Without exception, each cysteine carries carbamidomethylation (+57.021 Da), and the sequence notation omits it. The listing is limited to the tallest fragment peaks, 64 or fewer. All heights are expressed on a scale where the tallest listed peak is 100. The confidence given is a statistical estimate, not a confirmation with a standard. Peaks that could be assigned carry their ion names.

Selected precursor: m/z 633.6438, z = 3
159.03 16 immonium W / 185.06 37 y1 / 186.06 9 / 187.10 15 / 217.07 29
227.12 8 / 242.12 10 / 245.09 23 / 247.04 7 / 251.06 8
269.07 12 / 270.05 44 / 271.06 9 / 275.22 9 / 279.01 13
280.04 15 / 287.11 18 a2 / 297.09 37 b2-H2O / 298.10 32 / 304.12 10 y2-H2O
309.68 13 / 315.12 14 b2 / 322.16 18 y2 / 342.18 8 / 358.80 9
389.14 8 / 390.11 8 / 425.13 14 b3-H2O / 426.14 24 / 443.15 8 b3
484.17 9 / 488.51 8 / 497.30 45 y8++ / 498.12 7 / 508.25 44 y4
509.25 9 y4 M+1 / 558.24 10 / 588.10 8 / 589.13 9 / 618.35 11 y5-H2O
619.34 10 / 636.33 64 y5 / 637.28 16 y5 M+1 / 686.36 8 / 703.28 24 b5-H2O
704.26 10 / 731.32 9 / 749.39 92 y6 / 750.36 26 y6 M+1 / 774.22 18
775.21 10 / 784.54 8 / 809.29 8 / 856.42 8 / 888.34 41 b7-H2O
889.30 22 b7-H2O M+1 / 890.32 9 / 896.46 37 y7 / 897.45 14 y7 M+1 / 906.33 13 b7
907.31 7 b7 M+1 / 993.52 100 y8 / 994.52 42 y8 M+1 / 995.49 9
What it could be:
* QWQYDANPFLQSVHR[Label:13C(6)15N(4)] (confidence 0.99)
Modified residues: a heavy SILAC label on R15; Chemical formula: C80[13C]6H121N21[15N]4O24; Monoisotopic mass: 1897.9099 Da; Precursor mass error: -0.2 ppm; Intensity explained: 63%; Backbone bonds with an ion: 9 of 14; Protein's organism: Homo sapiens

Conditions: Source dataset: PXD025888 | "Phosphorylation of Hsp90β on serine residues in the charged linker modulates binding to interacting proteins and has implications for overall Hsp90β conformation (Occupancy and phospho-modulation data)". Species of origin: Homo sapiens. Measured on Orbitrap Fusion. Fragment masses are of low resolution, good to about 0.5 m/z.